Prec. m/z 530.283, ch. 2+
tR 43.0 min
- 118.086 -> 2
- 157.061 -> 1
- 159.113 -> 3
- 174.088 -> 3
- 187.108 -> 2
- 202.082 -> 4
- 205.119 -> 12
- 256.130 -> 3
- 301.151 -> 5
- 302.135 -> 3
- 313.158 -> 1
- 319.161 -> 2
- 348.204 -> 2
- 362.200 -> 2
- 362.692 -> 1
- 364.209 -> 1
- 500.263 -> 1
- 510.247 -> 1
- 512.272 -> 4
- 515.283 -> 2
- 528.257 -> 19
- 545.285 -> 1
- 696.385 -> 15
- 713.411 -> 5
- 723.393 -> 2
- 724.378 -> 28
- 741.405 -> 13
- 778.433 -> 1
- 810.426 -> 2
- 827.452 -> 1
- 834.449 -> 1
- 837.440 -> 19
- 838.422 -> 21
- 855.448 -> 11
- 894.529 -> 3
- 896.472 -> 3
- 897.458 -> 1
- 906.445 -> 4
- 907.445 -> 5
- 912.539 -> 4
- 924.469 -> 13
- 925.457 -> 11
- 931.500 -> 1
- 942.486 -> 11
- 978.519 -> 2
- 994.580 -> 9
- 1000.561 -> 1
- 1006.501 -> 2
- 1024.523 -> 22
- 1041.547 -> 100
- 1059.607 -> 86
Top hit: QPRYPVNSV
P(correct): 0.99
Modifications: none
Theoretical neutral mass: 1058.5509 Da
Explained intensity: 41%
Source protein: T-complex protein 1 subunit alpha (TCP1, P17987)
Location: 187-195
Species: Homo sapiens
Measured neutral mass: 1058.551 Da
Residues whose order the peaks leave open: R3-Y4, P5-V6
Fragment annotation: y1 118.086; y2-H2O 187.108; y2 205.119; y3-H2O 301.151; y3-NH3 302.135; b5-NH3 2+ 313.158; y3 319.161; b6-H2O 2+ 362.200; b6-NH3 2+ 362.692; b3-H2O 364.209; y5 515.283; b4-NH3 528.257; b4 545.285; a6 713.411; b6-H2O 723.393; b6-NH3 724.378; b6 741.405; a7 827.452; y7 834.449; b7-H2O 837.440; b7-NH3 838.422; b7 855.448; b8-H2O 924.469; b8-NH3 925.457; y8 931.500; b8 942.486

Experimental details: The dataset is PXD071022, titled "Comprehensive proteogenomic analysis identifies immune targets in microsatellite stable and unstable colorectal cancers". The sample material stems from Homo sapiens. Recorded for this sample: material: primary tumor tissue (colon); clinical group: colorectal adenocarcinoma; extract: HLA class I peptides (W6/32 immunoprecipitation). The spectra come from peptides that were not subjected to protease digestion. Spectra from Orbitrap Ascend.